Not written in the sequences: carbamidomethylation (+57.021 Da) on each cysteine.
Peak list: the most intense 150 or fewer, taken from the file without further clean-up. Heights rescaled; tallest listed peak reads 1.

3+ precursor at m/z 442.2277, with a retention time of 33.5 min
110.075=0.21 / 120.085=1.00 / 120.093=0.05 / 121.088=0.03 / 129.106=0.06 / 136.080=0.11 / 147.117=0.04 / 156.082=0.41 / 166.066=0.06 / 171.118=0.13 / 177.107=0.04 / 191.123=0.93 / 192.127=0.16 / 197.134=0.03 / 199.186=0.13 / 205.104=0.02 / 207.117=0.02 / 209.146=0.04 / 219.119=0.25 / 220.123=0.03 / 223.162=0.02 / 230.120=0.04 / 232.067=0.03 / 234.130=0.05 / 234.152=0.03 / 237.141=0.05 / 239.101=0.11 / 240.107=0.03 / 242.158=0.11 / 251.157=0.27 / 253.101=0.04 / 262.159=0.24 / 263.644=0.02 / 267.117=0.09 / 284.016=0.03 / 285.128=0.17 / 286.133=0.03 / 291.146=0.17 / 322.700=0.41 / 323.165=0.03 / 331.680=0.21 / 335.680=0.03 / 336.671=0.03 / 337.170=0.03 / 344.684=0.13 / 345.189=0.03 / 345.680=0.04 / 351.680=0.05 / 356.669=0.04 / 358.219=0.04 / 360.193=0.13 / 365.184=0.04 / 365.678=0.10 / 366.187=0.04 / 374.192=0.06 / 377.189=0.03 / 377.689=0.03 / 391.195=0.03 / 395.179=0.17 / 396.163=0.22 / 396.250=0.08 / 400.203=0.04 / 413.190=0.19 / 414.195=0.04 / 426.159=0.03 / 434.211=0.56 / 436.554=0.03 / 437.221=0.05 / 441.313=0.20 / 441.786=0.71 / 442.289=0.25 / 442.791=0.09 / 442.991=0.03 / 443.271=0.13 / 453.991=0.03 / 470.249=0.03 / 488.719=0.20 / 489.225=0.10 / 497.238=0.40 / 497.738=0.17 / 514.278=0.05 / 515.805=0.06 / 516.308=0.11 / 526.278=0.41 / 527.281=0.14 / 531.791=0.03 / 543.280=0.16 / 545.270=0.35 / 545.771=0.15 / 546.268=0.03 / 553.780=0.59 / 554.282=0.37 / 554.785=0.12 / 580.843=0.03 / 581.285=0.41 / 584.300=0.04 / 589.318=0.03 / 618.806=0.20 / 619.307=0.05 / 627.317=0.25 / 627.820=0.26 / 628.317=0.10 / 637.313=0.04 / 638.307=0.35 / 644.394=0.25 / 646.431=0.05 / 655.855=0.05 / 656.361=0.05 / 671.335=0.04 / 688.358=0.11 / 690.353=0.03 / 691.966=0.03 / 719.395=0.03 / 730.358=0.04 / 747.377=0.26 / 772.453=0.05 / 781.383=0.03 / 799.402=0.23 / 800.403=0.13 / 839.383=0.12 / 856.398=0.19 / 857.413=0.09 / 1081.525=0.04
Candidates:
1) AFIHDSQLKEH (good)
Modified residues: none | Monoisotopic mass: 1323.6571 Da | Protein match: Zinc finger protein 155 (ZNF155, Q12901) | Protein positions: 268-278
Peak identities:
mz,ion
436.55,prec-NH3+++
488.72,y8-NH3++
489.23,y8-NH3++ iso1
497.24,y8++
497.74,y8++ iso1
545.27,y9-NH3++
545.77,y9-NH3++ iso1
546.27,y9-NH3++ iso2
553.78,y9++
554.28,y9++ iso1
554.79,y9++ iso2
618.81,y10-NH3++
619.31,y10-NH3++ iso1
627.32,y10++
627.82,y10++ iso1
628.32,y10++ iso2
839.38,y7-NH3+

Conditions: Derived from Homo sapiens. Fragmentation: HCD.